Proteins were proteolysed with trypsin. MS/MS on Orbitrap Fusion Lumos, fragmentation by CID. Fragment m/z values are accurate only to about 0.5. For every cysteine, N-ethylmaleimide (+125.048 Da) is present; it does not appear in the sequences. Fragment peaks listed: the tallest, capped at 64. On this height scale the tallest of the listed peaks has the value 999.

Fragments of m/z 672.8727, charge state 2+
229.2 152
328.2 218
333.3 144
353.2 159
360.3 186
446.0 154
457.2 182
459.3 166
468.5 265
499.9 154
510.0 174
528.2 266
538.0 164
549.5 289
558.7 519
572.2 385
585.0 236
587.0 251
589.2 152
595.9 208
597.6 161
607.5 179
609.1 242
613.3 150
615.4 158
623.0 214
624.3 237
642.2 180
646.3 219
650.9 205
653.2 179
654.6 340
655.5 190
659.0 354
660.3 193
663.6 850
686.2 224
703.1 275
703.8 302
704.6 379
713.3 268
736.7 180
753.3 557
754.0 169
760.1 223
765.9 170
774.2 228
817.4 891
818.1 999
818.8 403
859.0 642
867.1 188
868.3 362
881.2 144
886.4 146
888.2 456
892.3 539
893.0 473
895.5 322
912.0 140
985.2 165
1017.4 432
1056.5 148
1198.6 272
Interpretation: DIVEAGTSLVAAAK
Est. probability: 99%
Elemental formula: C58H101N15O21; Precursor mass error: +0.9 ppm; Bond coverage: 12 of 13
Peak annotations: 817.4: y9 | 663.6: precursor-H2O++ | 558.7: y12++ | 888.2: y10 | 1017.4: y11 | 572.2: y6 | 868.3: b9-H2O | 659.0: y7 | 1198.6: b13 | 528.2: b5 | 585.0: b6 | 686.2: b7 | 760.1: y8 | 328.2: b3 | 360.3: y4 | 457.2: b4 | 642.2: y7-NH3 | 510.0: b5-H2O | 459.3: y5 | 985.2: b10 | 615.4: y13++ | 229.2: b2 | 1056.5: b11 | 886.4: b9